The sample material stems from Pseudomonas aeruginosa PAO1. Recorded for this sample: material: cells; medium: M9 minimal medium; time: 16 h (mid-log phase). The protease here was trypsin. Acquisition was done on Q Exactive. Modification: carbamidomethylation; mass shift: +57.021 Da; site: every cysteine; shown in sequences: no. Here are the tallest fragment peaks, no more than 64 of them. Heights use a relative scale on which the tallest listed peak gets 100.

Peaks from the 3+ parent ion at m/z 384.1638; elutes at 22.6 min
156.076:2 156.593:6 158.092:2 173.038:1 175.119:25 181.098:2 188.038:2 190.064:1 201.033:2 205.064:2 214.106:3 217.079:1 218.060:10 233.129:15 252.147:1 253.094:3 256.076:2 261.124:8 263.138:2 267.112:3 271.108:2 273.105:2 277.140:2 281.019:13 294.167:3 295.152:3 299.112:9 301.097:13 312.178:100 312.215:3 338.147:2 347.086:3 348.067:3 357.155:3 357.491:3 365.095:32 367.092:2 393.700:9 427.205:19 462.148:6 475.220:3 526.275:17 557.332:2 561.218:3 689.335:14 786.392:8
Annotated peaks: y(1) +R = 175.119 | y(2) +H = 312.178 | y(2)++ = 156.593 | y(3) +D = 427.205 | y(3)++ = 214.106 | y(4) +V = 526.275 | y(5) +Y = 689.335 | y(6) +P = 786.392 | y(6)++ = 393.700 | b(2) +CG = 218.060 | b(3) +M(ox) = 365.095 | b(4) +P = 462.148 | y(1)-NH3 = 158.092 | y(2)-H2O = 294.167 | y(2)-NH3 = 295.152 | b(3)-CH4SO = 301.097 | b(3)-H2O = 347.086 | a(2) = 190.064 | int(GM(ox)) = 205.064 | int(PY-CO) = 233.129 | int(DH) = 253.094 | int(PY) = 261.124 | int(YV) = 263.138 | int(PYVD) = 475.220
Match: CGM(ox)PYVDHR
Confidence: 99%
Modifications: oxidation on M3
Formula: C47H71N15O15S2
Monoisotopic mass: 1149.4695 Da
Explained intensity: 82%
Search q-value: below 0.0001
Taxon: Pseudomonas aeruginosa